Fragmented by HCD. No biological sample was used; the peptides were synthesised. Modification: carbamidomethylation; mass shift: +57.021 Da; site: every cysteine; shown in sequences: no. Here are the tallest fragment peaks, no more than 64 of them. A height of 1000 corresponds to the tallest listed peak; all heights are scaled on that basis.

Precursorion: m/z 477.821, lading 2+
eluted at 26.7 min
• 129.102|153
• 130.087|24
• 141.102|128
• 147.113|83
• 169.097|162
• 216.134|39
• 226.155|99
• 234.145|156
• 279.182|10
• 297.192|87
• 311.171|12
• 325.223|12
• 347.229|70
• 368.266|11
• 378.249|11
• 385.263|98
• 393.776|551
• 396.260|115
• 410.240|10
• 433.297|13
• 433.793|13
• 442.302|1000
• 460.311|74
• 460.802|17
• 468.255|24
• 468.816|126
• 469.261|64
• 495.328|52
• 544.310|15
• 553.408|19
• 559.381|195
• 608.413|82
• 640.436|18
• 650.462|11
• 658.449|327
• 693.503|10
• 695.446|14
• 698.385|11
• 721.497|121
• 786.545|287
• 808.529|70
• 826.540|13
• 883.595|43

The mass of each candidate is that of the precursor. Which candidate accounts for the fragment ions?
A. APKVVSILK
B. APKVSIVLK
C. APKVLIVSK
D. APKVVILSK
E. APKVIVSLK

D = APKVVILSK.

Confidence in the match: 99%
What each peak is: 129.102 (y1-H2O), 130.087 (y1-NH3), 141.102 (a2), 147.113 (y1), 169.097 (b2), 216.134 (y2-H2O), 226.155 (PK internal), 234.145 (y2), 279.182 (b3-H2O), 297.192 (b3), 325.223 (PKV internal), 347.229 (y3), 368.266 (a4), 378.249 (b4-H2O), 385.263 (y7-NH3++), 393.776 (y7++), 396.260 (b4), 433.297 (y8-H2O++), 433.793 (y8-NH3++), 442.302 (y8++), 460.311 (y4), 468.816 (precursor-H2O++), 495.328 (b5), 559.381 (y5), 608.413 (b6), 640.436 (y6-H2O), 650.462 (PKVVIL internal), 658.449 (y6), 693.503 (a7), 721.497 (b7), 786.545 (y7), 808.529 (b8), 883.595 (y8)